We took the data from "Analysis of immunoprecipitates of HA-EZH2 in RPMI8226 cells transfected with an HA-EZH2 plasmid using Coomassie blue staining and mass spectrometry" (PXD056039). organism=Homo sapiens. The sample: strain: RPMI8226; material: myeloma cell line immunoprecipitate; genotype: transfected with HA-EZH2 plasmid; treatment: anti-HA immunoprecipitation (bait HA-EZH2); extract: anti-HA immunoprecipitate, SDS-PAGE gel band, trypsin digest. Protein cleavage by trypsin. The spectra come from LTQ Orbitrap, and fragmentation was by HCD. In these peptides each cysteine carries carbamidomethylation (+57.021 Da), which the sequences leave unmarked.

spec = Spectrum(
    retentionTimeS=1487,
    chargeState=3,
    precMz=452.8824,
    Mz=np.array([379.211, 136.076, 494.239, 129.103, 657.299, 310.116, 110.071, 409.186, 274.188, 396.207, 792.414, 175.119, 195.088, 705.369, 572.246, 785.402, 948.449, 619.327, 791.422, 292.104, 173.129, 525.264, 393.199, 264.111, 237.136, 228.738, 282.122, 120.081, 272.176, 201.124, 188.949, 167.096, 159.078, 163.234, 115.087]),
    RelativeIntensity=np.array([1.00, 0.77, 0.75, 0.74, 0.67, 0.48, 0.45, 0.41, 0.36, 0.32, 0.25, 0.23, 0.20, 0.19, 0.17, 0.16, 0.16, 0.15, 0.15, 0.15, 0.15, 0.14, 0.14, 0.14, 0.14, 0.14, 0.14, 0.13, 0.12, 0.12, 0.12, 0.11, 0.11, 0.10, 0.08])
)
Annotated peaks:
175.119,y1 +R
379.211,y3 +GF
494.239,y4 +D
657.299,y5 +Y
785.402,y6 +K
393.199,y6++
948.449,y7 +Y
310.116,b3 +N(+0.98)GH
409.186,b4 +V
572.246,b5 +Y
292.104,b3-H2O
282.122,a3
195.088,int GH
237.136,int HV
110.071,immonium H
120.081,immonium F
136.076,immonium Y
Peptide call: N(+0.98)GHVYKYDGFR
Certainty: 95%
Modified residues: deamidation on N1
Formula: C62H85N17O18
Calculated monoisotopic mass: 1355.6258 Da
Mass error: -0.4 ppm
Explained intensity: 64%
Cleavages seen: 7 of 10
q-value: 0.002
From protein: FACT complex subunit SSRP1 (SSRP1, Q08945)
Precursor neutral mass: 1355.625 Da
Residues the ladder does not order: N1-H3, G9-F10